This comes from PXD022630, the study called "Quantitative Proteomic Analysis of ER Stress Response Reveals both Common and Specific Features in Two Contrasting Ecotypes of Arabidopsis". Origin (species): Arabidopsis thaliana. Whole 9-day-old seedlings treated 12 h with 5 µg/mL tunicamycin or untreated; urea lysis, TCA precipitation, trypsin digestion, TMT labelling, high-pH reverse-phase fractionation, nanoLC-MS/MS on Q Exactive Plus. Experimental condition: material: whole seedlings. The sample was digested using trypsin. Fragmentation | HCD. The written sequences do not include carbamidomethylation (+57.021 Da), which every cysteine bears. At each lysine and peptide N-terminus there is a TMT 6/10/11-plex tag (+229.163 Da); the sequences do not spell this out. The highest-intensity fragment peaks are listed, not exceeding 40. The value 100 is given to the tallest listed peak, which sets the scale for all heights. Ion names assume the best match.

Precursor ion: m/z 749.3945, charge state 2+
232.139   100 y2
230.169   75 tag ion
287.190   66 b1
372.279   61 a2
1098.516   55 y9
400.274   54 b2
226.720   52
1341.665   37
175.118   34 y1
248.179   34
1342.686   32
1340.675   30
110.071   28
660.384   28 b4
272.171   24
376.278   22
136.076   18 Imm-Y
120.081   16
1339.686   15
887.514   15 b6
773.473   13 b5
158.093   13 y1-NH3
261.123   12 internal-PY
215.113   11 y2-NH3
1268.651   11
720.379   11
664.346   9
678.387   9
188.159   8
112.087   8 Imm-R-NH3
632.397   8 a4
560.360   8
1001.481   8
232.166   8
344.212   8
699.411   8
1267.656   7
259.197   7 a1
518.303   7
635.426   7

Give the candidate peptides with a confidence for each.
GIPYLNTYDGR
Confidence in the match: 0.99

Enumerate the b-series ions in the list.
b1, b2, b4, b5 and b6.

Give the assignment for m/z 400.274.
m/z 400.274 = b2; the first 2 residues (GI), charge 1+.

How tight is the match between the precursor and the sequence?
The calculated value is m/z 749.3986, and the resulting error is -5.5 ppm.